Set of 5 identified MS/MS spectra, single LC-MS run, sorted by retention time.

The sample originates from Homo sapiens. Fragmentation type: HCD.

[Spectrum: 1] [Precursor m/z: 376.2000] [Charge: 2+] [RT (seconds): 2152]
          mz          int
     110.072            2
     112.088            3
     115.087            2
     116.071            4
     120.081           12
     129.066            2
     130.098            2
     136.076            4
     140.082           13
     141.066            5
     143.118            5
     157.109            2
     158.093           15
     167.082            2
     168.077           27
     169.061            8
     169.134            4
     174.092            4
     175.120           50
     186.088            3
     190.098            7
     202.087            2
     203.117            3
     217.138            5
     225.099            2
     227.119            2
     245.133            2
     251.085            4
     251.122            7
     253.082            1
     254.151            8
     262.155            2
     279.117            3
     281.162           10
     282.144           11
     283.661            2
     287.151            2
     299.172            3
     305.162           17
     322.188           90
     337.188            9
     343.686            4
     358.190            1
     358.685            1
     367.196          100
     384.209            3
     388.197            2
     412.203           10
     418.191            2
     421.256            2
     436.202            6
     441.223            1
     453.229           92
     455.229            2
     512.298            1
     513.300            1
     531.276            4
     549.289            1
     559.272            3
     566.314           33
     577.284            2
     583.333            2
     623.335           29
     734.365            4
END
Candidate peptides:
1) QGLMFR [firm, 99%]
Explained intensity: 82%
Protein's organism: Homo sapiens
Identified fragments: y1 +R 175.120 | y2 +F 322.188 | y3 +M 453.229 | y4 +L 566.314 | y4^2 283.661 | y5 +G 623.335 | b2 +QG 186.088 | b3 +L 299.172 | b5 +MF 577.284 | y1-H2O 157.109 | y2-NH3 305.162 | y3-NH3 436.202 | y4-NH3 549.289 | b2-H2O 168.077 | b2-NH3 169.061 | b3-H2O 281.162 | b3-NH3 282.144 | b4-H2O 412.203 | b5-H2O 559.272 | a2 158.093 | prec-H2O^2 367.196 | LM-CO internal 217.138 | LM internal 245.133 | MF-CO internal 251.122 | MF internal 279.117 | R-NH3 immonium 112.088 | F immonium 120.081

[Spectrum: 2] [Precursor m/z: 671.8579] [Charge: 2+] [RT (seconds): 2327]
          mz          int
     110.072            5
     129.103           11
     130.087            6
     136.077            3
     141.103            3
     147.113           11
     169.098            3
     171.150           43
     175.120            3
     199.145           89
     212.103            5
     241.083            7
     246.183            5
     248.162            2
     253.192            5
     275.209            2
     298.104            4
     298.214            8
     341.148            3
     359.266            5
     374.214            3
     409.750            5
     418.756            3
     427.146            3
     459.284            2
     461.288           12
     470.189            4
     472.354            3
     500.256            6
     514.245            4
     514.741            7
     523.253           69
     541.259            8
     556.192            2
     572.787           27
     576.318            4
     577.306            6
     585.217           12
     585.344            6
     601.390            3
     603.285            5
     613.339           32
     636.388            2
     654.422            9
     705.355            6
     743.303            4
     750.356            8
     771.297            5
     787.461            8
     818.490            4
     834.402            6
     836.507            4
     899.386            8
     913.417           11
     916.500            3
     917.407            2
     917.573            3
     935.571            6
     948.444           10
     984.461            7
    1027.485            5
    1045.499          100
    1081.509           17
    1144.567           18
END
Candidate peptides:
1) VVVPNEEDWKK [firm, 99%]
Explained intensity: 67%
Protein's organism: Homo sapiens
Identified fragments: y1 +K 147.113 | y2 +K 275.209 | y3 +W 461.288 | y4 +D 576.318 | y5 +E 705.355 | y6 +E 834.402 | y7 +N 948.444 | y8 +P 1045.499 | y8^2 523.253 | y9 +V 1144.567 | y9^2 572.787 | b2 +VV 199.145 | b3 +V 298.214 | y1-H2O 129.103 | y1-NH3 130.087 | y8-H2O 1027.485 | y8-H2O^2 514.245 | y8-NH3^2 514.741 | a2 171.150 | PN internal 212.103 | PNE internal 341.148 | PNEE internal 470.189 | PNEED internal 585.217 | PNEEDW internal 771.297

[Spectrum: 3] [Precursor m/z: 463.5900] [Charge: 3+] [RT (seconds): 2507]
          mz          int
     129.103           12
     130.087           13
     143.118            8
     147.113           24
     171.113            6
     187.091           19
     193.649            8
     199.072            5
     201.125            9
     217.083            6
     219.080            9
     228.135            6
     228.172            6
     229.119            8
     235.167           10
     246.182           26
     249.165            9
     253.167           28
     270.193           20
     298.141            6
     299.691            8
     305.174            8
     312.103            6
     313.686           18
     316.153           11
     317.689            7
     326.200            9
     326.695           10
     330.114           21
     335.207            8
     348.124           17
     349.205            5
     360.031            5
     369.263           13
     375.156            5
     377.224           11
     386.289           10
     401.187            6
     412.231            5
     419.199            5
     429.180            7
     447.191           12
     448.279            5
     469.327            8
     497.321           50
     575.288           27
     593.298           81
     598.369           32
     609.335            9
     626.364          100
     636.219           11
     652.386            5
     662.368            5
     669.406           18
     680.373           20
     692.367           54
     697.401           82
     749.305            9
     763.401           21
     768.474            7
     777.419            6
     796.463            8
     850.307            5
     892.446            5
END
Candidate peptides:
1) LRVQEAVESMVK [good, 90%]
Explained intensity: 83%
Protein's organism: Homo sapiens
Identified fragments: y1 +K 147.113 | y2 +V 246.182 | y3 +M 377.224 | y5 +ES 593.298 | y6 +V 692.367 | y7 +A 763.401 | y8 +E 892.446 | b2 +LR 270.193 | b3 +V 369.263 | b4 +Q 497.321 | b4^2 249.165 | b5 +E 626.364 | b5^2 313.686 | b6 +A 697.401 | b6^2 349.205 | b7 +V 796.463 | y1-H2O 129.103 | y1-NH3 130.087 | y2-H2O 228.172 | y5-H2O 575.288 | b2-NH3 253.167 | b5-NH3 609.335 | b5-NH3^2 305.174 | b6-NH3 680.373 | a4 469.327 | a5 598.369 | a6 669.406 | a7 768.474 | AV-CO internal 143.118 | AV internal 171.113 | ES-H2O internal 199.072 | VE-CO internal 201.125 | ES internal 217.083 | SM internal 219.080 | VQ internal 228.135 | VE internal 229.119 | VES-H2O internal 298.141 | VES internal 316.153 | ESM-H2O internal 330.114 | ESM internal 348.124 | VESM internal 447.191

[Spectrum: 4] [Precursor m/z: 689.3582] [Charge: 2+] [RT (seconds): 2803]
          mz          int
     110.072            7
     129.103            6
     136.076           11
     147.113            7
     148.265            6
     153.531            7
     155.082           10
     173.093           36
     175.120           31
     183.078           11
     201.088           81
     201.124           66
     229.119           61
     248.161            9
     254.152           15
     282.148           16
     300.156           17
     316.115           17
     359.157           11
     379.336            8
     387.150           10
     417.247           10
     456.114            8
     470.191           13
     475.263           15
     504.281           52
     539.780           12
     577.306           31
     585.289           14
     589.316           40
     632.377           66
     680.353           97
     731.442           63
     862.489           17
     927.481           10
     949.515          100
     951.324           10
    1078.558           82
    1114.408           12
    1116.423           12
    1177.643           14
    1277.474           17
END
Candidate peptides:
1) EAVESMVKSLER [firm, 99%]
Explained intensity: 78%
Protein's organism: Homo sapiens
Identified fragments: y1 +R 175.120 | y3 +LE 417.247 | y4 +S 504.281 | y5 +K 632.377 | y6 +V 731.442 | y7 +M 862.489 | y8 +S 949.515 | y8^2 475.263 | y9 +E 1078.558 | y9^2 539.780 | y10 +V 1177.643 | y10^2 589.316 | b2 +EA 201.088 | b3 +V 300.156 | b2-H2O 183.078 | b3-H2O 282.148 | a2 173.093 | prec-H2O^2 680.353 | SL internal 201.124 | VE internal 229.119

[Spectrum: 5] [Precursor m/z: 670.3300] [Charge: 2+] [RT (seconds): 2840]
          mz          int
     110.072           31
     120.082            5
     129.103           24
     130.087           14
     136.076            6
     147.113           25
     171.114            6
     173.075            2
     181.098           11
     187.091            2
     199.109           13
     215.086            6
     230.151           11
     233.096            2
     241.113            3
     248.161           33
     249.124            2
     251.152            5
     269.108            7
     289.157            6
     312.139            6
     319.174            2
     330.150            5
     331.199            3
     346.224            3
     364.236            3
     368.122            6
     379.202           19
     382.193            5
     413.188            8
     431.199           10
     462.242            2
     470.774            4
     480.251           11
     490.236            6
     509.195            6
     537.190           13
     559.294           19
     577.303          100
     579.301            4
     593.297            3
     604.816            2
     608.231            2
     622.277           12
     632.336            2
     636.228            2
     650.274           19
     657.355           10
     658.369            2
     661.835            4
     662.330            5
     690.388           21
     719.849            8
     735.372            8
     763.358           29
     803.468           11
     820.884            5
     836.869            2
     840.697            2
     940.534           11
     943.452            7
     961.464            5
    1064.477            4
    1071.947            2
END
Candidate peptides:
1) DHM(+15.99)HLIPTMTK [firm, 99%]
Explained intensity: 80%
Protein's organism: Homo sapiens
Identified fragments: y1 +K 147.113 | y2 +T 248.161 | y3 +M 379.202 | y4 +T 480.251 | y5 +P 577.303 | y5^2 289.157 | y6 +I 690.388 | y7 +L 803.468 | y8 +H 940.534 | y8^2 470.774 | b4 537.190 | b5 +L 650.274 | b6 +I 763.358 | b8 +PT 961.464 | y1-H2O 129.103 | y1-NH3 130.087 | y2-H2O 230.151 | y4-H2O 462.242 | y5-H2O 559.294 | b8-H2O 943.452 | a4 509.195 | a5 622.277 | PT-CO internal 171.114 | PT-H2O internal 181.098 | PT internal 199.109 | TM-H2O internal 215.086 | TM internal 233.096 | HL internal 251.152 | PTM-H2O internal 312.139 | PTM internal 330.150 | HLI internal 364.236 | PTMT internal 431.199 | H immonium 110.072